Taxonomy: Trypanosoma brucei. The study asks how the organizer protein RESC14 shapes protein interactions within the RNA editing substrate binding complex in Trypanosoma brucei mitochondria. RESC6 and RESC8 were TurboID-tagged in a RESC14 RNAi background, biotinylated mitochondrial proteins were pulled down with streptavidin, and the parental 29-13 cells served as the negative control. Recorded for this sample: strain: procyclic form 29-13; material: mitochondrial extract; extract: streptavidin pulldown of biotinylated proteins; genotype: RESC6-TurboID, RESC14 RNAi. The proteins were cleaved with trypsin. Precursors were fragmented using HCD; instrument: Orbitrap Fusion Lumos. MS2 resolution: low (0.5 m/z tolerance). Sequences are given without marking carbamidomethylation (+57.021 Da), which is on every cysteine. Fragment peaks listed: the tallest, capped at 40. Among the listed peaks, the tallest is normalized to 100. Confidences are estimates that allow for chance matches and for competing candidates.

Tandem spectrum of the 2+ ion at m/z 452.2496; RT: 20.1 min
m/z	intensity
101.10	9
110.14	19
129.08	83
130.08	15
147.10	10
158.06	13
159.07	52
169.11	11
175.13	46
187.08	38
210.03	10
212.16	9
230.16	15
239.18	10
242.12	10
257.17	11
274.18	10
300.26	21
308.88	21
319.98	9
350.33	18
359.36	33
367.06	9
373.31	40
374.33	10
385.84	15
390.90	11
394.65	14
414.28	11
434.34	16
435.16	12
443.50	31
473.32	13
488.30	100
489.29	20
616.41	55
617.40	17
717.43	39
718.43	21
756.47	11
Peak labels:
y1-NH3: 158.06
a2: 159.07
b2-H2O: 169.11
y1: 175.13
b2: 187.08
y2-NH3: 257.17
y2: 274.18
y5^2: 308.88
y6^2: 359.36
y3: 373.31
y3 13C: 374.33
precursor-H2O^2: 443.50
y4: 488.30
y4 13C: 489.29
y5: 616.41
y5 13C: 617.40
y6: 717.43
y6 13C: 718.43
Possible identities: {"DATKDVVR": "99%"}
Mods: none
Elemental formula: C37H66N12O14
Mass error: +2.8 ppm
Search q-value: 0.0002
From protein: Uncharacterized protein (Tb10.389.1160, Q388Z1)
Location: 497-504